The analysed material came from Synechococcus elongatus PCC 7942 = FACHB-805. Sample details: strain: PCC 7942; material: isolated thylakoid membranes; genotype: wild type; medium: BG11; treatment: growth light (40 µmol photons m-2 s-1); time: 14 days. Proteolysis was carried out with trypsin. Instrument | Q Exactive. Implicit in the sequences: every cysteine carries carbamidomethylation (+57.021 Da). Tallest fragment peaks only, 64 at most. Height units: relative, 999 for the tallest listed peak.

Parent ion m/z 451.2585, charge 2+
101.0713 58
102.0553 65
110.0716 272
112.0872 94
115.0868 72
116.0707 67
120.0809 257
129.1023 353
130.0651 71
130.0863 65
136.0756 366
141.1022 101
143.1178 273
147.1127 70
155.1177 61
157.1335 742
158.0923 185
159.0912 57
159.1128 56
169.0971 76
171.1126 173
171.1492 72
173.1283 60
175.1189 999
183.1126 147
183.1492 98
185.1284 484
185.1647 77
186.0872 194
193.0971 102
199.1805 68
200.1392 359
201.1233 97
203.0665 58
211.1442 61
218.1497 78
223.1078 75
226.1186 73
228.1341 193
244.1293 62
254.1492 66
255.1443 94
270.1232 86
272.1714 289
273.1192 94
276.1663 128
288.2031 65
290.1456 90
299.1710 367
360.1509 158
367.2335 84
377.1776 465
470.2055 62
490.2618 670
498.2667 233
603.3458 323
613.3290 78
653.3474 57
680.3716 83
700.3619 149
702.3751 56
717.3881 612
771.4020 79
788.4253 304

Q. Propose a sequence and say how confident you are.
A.
1. LANLISDR: 99%

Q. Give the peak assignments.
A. [(175.1189, "y1"), (290.1456, "y2"), (377.1776, "y3"), (490.2618, "y4"), (603.3458, "y5"), (717.3881, "y6"), (788.4253, "y7"), (185.1284, "b2"), (299.1710, "b3"), (158.0923, "y1-NH3"), (273.1192, "y2-NH3"), (360.1509, "y3-NH3"), (700.3619, "y6-NH3"), (771.4020, "y7-NH3"), (157.1335, "a2"), (173.1283, "internal IS-CO"), (183.1126, "internal IS-H2O"), (186.0872, "internal AN"), (200.1392, "internal NL-CO"), (201.1233, "internal IS"), (203.0665, "internal SD"), (228.1341, "internal NL"), (112.0872, "imm. R-NH3")]

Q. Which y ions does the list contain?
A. y1, y2, y3, y4, y5, y6 and y7.

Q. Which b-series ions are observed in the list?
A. b2 and b3.

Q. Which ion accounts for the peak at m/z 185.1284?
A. The m/z 185.1284 peak is b2, meaning the first 2 residues (LA), charge 1+.